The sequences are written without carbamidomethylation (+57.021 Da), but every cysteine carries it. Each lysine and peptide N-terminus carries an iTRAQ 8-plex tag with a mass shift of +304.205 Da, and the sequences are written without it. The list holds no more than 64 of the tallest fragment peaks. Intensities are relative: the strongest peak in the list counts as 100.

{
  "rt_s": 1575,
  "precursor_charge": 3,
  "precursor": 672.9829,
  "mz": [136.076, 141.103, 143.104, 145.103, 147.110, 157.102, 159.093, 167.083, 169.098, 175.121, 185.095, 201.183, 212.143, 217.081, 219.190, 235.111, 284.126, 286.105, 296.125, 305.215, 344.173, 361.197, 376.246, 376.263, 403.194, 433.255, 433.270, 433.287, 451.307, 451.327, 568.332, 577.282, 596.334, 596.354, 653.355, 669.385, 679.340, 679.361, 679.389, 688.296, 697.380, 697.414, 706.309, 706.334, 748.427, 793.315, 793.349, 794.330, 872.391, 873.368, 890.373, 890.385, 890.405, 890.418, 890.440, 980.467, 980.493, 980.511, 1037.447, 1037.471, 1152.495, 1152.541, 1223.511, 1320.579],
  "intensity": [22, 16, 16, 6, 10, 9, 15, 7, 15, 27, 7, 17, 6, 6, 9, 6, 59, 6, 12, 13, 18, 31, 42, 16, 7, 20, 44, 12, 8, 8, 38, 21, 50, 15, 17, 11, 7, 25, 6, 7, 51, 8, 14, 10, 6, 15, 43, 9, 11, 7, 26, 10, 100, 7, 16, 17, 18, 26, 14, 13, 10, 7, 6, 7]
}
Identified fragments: {"y1 +R": 175.121, "y2 +W": 361.197, "y4 +SE": 577.282, "y5 +E": 706.309, "y6 +S": 793.349, "y7 +P": 890.405, "y8 +F": 1037.471, "y9 +D": 1152.495, "y10 +A": 1223.511, "y11 +P": 1320.579, "b1 +A": 376.246, "b2 +G": 433.270, "b3 +Y": 596.334, "b4 +T": 697.380, "b7 +PAD": 980.493, "y2-NH3": 344.173, "y5-H2O": 688.296, "y7-H2O": 872.391, "y7-NH3": 873.368, "b4-H2O": 679.361, "a3": 568.332, "a4": 669.385, "internal PA-CO": 141.103, "internal PA": 169.098, "internal SE": 217.081, "imm. Y": 136.076, "imm. W": 159.093}
Candidate: AGYTPADFPSESEWR - high, 99%
Modifications: only the fixed ones; Elemental formula: C84[13C]7H129N22[15N]O29; Intensity explained: 59%; Stretches of unproven order: S12-E13

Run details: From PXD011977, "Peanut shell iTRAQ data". The sample was prepared from Arachis hypogaea. Sample details: run type: fraction series; material: shell; extract: high-pH reversed-phase peptide fraction; itraq channels: mixed treatment conditions. Digest: trypsin. The mass spectrometer used for acquisition was TripleTOF 5600.